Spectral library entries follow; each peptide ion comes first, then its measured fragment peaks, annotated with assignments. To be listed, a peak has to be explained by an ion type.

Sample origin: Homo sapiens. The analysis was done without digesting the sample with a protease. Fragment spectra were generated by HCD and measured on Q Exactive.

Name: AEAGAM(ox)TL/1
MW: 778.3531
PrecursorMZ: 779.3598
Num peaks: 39
86.0972 23 immonium L/I
132.1017 4 y1
173.0919 6 a2
200.1029 13 internal AGA
201.0879 20 b2
215.1393 13 y2-H2O
233.1491 12 y2
272.1239 16 b3
276.1012 35 internal GAM(ox)
301.1523 17 a4
302.1172 10 internal AM(ox)T-H2O
311.1350 20 b4-H2O
316.1874 9 y3-CH4SO
320.1268 13 internal AM(ox)T
329.1453 21 b4
347.1380 63 internal AGAM(ox)
362.1741 97 y3-H2O
372.1888 18 a5
377.1476 27 internal GAM(ox)T
380.1849 100 y3
382.1728 5 b5-H2O
400.1839 42 b5
433.2105 25 y4-H2O
451.2226 16 y4
483.2206 61 b6-CH4SO
490.2331 37 y5-H2O
508.2428 17 y5
515.2819 12 y6-CH4SO
519.2239 13 a6
529.2080 17 b6-H2O
547.2166 52 b6
561.2692 41 y6-H2O
579.2808 68 y6
584.2651 20 b7-CH4SO
620.2707 5 a7
630.2555 38 b7-H2O
648.2644 28 b7
715.3563 27 prec-CH4SO
761.3469 39 prec-H2O
P(correct): 99%

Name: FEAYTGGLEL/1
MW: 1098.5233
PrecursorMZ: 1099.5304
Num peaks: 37
86.0970 51 immonium L/I
120.0810 41 immonium F
136.0757 25 immonium Y
216.0979 18 internal TGG
228.1343 19 internal GGL
243.1340 37 y2-H2O
249.1227 17 a2
261.1447 15 y2
277.1182 51 b2
300.1557 11 internal GLE
318.1448 13 internal AYT-H2O
329.1823 38 internal TGGL
336.1543 18 internal AYT
348.1552 100 b3
357.1770 30 internal GGLE
379.1608 9 internal YTGG
483.2220 26 a4
488.2717 9 y5
511.2151 16 b4
571.3098 15 y6-H2O
584.2705 13 a5
589.3202 54 y6
594.2513 23 b5-H2O
612.2646 24 b5
651.2732 13 b6-H2O
698.3108 12 a7
708.2971 27 b7-H2O
726.3071 29 b7
734.3696 11 y7-H2O
752.3841 23 y7
811.3990 33 a8
821.3816 50 b8-H2O
823.4221 10 y8
839.3931 41 b8
950.4224 25 b9-H2O
968.4321 24 b9
1081.5208 12 prec-H2O
P(correct): 99%

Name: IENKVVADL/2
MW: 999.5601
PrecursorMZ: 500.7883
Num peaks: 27
72.0815 21 immonium V
84.0449 4 immonium E-H2O
84.0814 26 immonium K-NH3
86.0970 100 immonium L/I
87.0558 3 immonium N
88.0398 2 immonium D
101.1077 2 immonium K
102.0553 6 immonium E
132.1020 28 y1
159.0765 7 internal AD-CO
187.0714 10 internal AD
215.1390 15 a2
216.0983 3 internal EN-CO
229.1183 3 y2-H2O
243.1323 10 b2
244.0930 2 internal EN
247.1287 9 y2
318.1655 2 y3
342.2121 5 b6^2+
441.2832 3 internal NKVV
485.2762 2 b4
584.3395 3 b5
683.3974 3 b6
754.4563 7 b7
758.4460 8 y7
869.4731 5 b8
887.4827 4 y8
P(correct): 99%

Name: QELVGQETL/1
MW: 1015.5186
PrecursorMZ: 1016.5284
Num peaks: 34
72.0807 30 immonium V
84.0443 12 immonium E-H2O
86.0961 48 immonium L/I
101.0714 30 a1
215.1381 11 y2-H2O
258.1089 66 b2
285.1564 25 internal VGQ
315.1295 32 internal GQE
371.1925 100 b3
414.1982 21 internal VGQE
416.1793 29 internal GQET
442.2668 11 a4
452.2518 29 b4-H2O
453.2359 55 b4-NH3
470.2609 60 b4
472.2465 14 y4-H2O
490.2534 13 y4
509.2737 12 b5-H2O
510.2567 18 b5-NH3
527.2831 32 b5
529.2616 29 y5-H2O
530.2521 13 y5-NH3
547.2701 16 y5
628.3284 20 y6-H2O
637.3318 11 b6-H2O
638.3140 20 b6-NH3
646.3409 27 y6
655.3381 22 b6
759.4277 21 y7
766.3705 16 b7-H2O
767.3547 29 b7-NH3
784.3738 20 b7
867.4308 11 b8-H2O
998.5199 70 prec-H2O
P(correct): 99%

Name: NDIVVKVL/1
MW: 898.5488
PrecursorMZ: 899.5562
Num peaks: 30
72.0807 23 immonium V
84.0805 9 immonium K-NH3
86.0961 29 immonium L/I
132.1021 5 y1
201.1223 3 internal DI-CO
213.1584 3 y2-H2O
228.1705 25 internal VK
229.1188 5 internal DI
230.0773 12 b2
231.1682 3 y2
315.1661 8 a3
327.2380 11 internal VVK
328.1877 4 internal DIV
343.1611 74 b3
359.2648 38 y3
414.2348 5 a4
425.2028 8 b4-NH3
426.3064 4 internal VVKV
427.2538 2 internal DIVV
442.2296 100 b4
458.3329 20 y4
513.3055 9 a5
524.2718 5 b5-NH3
541.2988 48 b5
557.4016 5 y5
669.3932 10 b6
670.4905 4 y6
740.4653 4 a7
750.4548 11 b7-H2O
768.4611 69 b7
P(correct): 99%

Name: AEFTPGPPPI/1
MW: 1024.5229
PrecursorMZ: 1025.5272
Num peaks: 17
86.0971 15 immonium L/I
102.0555 2 immonium E
120.0812 4 immonium F
132.1019 3 y1
201.0874 3 b2
229.1551 5 y2
252.1339 3 internal PGP
326.2076 15 y3
348.1561 2 b3
349.1871 5 internal PGPP
423.2603 69 y4
449.2021 3 b4
480.2825 4 y5
577.3348 100 y6
678.3837 6 y7
682.3199 2 b7-H2O
1007.5267 2 prec-H2O
P(correct): 99%